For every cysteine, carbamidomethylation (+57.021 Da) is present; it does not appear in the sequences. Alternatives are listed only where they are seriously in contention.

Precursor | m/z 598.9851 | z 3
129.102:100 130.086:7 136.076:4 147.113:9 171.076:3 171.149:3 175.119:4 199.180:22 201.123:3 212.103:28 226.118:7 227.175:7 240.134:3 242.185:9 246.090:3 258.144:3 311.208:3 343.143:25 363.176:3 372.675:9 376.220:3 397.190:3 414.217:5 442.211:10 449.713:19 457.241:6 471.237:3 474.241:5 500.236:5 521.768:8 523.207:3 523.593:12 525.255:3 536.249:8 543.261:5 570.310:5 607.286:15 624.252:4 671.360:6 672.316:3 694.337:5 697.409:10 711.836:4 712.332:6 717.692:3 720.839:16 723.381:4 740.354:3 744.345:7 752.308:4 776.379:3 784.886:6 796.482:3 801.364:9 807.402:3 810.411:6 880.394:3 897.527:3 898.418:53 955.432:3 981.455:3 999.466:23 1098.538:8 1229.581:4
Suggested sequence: LLKPNMVTPGHACTQK (secure, 99%)
Mods: only the fixed ones; Chemical formula: C77H131N23O22S2; Matched intensity: 82%; Neutral mass: 1793.933 Da
Fragment matches: 129.10 -> y1-H2O+, 898.42 -> y8+, 212.10 -> int(PN), 343.14 -> int(PNM), 999.47 -> y9+, 199.18 -> a2+, 449.71 -> y8++, 720.84 -> y13++, 607.29 -> y5+, 523.59 -> y14+++, 442.21 -> int(PNMV), 697.41 -> b6+, 147.11 -> y1+, 801.36 -> y7+, 372.68 -> y6++, 242.19 -> int(LK), 536.25 -> y4+, 1098.54 -> y10+, 130.09 -> y1-NH3+, 227.18 -> b2+, 744.35 -> y6+, 784.89 -> y14++, 712.33 -> y13-NH3++, 543.26 -> int(PNMVT), 500.24 -> y9++, 1229.58 -> y11+, 711.84 -> y13-H2O++, 624.25 -> int(PGHACT), 796.48 -> b7+, 471.24 -> int(KPNM), 981.46 -> y9-H2O+, 258.14 -> y2-NH3+, 363.18 -> int(PGHA), 246.09 -> int(NM), 523.21 -> int(PGHAC), 376.22 -> y3+, 201.12 -> int(VT), 672.32 -> y12++, 776.38 -> y14-NH3++, 897.53 -> b8+

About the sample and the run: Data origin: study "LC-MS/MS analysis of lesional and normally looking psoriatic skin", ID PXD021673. The sample was taken from Homo sapiens. Experimental condition: material: healthy skin; clinical group: healthy volunteer. Cleaved with trypsin. Instrument used: Q Exactive. Fragmentation used: HCD.